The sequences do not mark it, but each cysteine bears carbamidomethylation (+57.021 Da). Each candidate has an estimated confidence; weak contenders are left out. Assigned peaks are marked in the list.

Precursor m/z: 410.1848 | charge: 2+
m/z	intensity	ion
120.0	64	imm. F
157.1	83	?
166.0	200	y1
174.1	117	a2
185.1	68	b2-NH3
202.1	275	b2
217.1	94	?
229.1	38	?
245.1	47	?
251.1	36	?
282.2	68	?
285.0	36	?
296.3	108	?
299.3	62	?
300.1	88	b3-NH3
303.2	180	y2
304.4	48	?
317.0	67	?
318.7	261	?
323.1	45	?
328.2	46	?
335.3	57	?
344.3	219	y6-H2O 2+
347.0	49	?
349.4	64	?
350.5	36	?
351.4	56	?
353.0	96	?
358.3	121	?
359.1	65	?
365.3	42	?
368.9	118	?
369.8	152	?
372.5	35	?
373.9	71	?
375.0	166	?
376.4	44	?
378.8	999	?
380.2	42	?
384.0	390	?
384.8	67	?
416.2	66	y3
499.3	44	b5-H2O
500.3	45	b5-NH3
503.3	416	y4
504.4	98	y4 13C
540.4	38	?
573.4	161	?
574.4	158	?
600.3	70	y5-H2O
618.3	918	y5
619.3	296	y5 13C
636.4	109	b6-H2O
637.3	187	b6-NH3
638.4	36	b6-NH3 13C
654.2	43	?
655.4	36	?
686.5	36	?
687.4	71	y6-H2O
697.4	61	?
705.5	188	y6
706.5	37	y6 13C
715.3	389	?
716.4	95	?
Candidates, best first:
* NSDSLHF: 0.99
Modifications: none; Molecular formula: C35H50N10O13; Precursor mass error: -1.0 ppm; Share of listed intensity explained: 45%; Cleavages seen: 6 of 6; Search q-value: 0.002; Source protein: Apolipoprotein B-100 (APOB, P04114); Protein positions: 1886-1892; Measured neutral mass: 818.355 Da

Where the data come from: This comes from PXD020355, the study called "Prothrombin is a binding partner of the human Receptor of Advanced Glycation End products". The sample originates from Homo sapiens. Pull-down from human plasma with the RAGE ectodomain, SDS-PAGE, in-gel reduction/alkylation, sequential trypsin then chymotrypsin digestion; nanoLC on a C18 PepMap column, LTQ-Orbitrap XL, positive ESI, DDA with top-9 CID. The sample: material: plasma; extract: pull-down eluate, SDS-PAGE gel band, trypsin and chymotrypsin in-gel digest; fraction: gel spot 35. Proteins were proteolysed with chymotrypsin. Note that fragmentation was by CID. Fragment masses are of low resolution, good to about 0.5 m/z.